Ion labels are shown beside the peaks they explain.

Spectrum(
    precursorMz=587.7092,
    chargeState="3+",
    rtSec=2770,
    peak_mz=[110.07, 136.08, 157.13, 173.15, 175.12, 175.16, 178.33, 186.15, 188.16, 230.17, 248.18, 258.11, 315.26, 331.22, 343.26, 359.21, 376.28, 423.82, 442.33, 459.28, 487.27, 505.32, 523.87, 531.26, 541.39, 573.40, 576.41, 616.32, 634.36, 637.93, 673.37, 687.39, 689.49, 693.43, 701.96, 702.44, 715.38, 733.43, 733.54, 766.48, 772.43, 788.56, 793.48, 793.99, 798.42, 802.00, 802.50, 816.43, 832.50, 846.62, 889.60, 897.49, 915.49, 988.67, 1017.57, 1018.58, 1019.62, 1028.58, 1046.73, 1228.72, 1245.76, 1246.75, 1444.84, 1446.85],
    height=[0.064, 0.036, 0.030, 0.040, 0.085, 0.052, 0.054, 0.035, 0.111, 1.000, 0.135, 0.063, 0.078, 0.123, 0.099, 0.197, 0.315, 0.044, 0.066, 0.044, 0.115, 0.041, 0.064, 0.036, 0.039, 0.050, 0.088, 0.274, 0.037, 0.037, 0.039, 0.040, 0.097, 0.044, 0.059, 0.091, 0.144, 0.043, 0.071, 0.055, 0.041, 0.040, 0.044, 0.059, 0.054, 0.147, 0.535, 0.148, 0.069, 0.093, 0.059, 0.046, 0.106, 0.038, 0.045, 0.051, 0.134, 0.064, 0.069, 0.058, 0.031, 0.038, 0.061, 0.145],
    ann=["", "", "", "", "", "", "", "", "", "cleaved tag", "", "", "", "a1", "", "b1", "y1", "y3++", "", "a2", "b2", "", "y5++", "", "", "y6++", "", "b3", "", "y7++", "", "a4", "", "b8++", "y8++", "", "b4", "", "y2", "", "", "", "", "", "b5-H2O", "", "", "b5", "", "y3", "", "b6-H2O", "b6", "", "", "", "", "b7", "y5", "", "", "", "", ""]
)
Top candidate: [TMT6plex]-EQEVTVLK[TMT6plex]K[TMT6plex] 0.99
Chemical formula: C71[13C]12H144N15[15N]3O22
Theoretical neutral mass: 1760.1016 Da
Intensity explained: 51%
Cleavages seen: 8 of 8
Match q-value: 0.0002
Source protein: Myosin-11 (MYH11, P35749)
Protein's organism: Homo sapiens

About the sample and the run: Sampled organism(s): Homo sapiens. Recorded for this sample: material: lower extremity artery. Proteins were cut into peptides with trypsin. The mass spectrometer used was TripleTOF 5600, with HCD as the fragmentation method.